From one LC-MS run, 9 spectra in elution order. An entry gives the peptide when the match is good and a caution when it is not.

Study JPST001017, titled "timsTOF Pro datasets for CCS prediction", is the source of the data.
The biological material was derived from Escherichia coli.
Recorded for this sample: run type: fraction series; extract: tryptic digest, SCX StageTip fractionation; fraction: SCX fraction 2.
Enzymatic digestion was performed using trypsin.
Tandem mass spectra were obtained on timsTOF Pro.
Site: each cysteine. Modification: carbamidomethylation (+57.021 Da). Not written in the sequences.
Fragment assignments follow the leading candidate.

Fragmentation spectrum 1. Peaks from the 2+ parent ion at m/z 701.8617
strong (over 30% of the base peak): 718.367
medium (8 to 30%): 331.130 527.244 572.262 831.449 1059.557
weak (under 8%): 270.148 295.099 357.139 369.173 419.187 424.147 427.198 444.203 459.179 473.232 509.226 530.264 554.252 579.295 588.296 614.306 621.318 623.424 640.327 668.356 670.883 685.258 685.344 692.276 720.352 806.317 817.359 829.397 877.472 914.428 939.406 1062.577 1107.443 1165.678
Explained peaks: nothing assigned
Peptide candidates: no confident match
Neutral mass: 1401.709 Da

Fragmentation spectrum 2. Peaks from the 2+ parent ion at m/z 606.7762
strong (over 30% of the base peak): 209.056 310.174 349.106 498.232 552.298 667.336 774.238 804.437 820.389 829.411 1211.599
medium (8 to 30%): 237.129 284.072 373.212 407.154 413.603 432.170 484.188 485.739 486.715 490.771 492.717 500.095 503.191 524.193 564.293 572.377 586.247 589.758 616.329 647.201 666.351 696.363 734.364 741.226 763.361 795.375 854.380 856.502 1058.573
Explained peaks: nothing assigned
Peptide candidates: no reliable match
Neutral mass: 1211.538 Da

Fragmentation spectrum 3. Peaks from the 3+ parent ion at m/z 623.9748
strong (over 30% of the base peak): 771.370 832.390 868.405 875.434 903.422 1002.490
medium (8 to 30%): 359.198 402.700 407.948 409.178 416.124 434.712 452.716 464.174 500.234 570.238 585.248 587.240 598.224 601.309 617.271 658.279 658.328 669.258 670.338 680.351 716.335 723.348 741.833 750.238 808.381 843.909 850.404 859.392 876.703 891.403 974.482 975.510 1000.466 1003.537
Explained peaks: nothing assigned
Peptide candidates: none found
Neutral mass: 1868.903 Da

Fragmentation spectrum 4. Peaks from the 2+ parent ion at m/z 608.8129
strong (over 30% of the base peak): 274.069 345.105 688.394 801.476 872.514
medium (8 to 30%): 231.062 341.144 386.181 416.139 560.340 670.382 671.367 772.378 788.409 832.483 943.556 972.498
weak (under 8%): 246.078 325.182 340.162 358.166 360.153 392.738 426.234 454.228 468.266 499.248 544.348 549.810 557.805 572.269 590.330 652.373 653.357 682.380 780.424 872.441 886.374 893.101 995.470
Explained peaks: nothing assigned
Peptide candidates: not identified
Neutral mass: 1215.611 Da

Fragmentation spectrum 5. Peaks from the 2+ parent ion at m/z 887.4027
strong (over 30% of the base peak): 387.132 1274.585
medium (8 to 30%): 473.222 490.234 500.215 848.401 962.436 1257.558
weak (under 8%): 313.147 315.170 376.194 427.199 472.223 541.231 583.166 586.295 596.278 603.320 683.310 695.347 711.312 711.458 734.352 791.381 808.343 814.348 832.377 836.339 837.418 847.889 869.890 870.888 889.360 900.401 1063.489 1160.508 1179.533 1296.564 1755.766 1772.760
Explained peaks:
y3 +SNR	376.19
y4 +N	490.23
y5 +L	603.32
y6 +M	734.35
y7 +G	791.38
y8 +G	848.40
y9 +N	962.44
y10 +T	1063.49
y12 +PN	1274.59
b3 +(pyro)-QQM(ox)	387.13
b4 +L	500.22
b6 +PN	711.31
y4-H2O	472.22
y5-NH3	586.30
y11-NH3	1160.51
y12-NH3	1257.56
PNT internal	313.15
PNTNGG internal	541.23
Peptide candidates:
1) (pyro)-QQM(ox)LPNTNGGMLNSNR (99%)
Precursor error: -1.4 ppm
Cleavages seen: 10 of 15
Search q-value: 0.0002
Neutral mass: 1772.791 Da
Order not fixed by the main ion series: Q1-M3, P5-N6, S14-R16

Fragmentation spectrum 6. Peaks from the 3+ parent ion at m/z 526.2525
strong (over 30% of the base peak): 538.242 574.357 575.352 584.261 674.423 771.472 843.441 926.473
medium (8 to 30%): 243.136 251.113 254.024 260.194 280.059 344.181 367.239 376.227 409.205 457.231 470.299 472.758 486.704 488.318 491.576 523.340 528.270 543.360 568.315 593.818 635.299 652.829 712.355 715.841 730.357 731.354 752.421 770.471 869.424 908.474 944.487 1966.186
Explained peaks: nothing assigned
Peptide candidates: unassigned
Neutral mass: 1575.736 Da

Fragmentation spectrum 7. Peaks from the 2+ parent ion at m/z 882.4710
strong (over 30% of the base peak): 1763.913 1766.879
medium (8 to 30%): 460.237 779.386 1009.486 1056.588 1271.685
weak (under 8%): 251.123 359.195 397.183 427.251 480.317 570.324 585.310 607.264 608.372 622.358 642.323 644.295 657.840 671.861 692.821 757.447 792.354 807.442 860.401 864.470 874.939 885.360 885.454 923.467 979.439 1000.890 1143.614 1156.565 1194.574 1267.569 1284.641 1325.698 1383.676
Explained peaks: nothing assigned
Peptide candidates: unknown
Neutral mass: 1762.927 Da

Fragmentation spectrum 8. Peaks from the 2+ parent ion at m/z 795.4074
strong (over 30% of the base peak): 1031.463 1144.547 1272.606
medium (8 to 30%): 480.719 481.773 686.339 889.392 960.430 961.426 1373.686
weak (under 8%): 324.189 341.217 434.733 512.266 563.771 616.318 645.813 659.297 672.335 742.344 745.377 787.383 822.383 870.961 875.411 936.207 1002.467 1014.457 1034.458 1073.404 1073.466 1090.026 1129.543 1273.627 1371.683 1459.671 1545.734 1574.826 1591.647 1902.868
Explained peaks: nothing assigned
Peptide candidates: none found
Neutral mass: 1588.800 Da

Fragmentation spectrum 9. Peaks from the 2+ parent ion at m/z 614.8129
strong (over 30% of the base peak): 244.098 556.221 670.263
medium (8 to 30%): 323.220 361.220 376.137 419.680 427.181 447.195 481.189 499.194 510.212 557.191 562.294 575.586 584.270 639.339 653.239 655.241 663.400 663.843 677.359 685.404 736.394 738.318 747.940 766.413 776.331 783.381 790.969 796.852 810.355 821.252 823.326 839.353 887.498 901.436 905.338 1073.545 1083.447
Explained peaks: nothing assigned
Peptide candidates: no reliable match
Neutral mass: 1227.611 Da